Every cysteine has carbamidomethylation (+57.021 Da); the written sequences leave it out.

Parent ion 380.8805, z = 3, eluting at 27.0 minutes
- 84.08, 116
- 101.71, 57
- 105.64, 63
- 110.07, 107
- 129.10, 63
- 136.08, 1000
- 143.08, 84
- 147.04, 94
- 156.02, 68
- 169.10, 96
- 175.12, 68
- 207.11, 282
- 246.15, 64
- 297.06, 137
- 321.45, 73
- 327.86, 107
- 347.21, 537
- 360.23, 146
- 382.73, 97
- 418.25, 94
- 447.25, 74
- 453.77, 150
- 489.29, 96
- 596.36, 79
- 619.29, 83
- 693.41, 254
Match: YAAAAPHVKGR [99%]
PTMs: none | Calculated monoisotopic mass: 1139.6200 Da | Precursor mass error: -0.3 ppm | Share of listed intensity explained: 78% | Bond coverage: 8 of 10 | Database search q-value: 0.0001 | Precursor neutral mass: 1139.620 Da
Assignments: 175.12: y_1; 360.23: y_3; 596.36: y_5; 693.41: y_6; 347.21: y_6++; 382.73: y_7++; 418.25: y_8++; 453.77: y_9++; 489.29: y_10++; 207.11: a_2; 143.08: internal AA; 169.10: internal AP; 84.08: imm K-NH3; 110.07: imm H; 136.08: imm Y

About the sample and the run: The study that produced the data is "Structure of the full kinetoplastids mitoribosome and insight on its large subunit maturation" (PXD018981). Species listed for the study: Leishmania tarentolae and Trypanosoma cruzi cruzi. The peptides result from digestion with trypsin. The measurements were made on Q Exactive.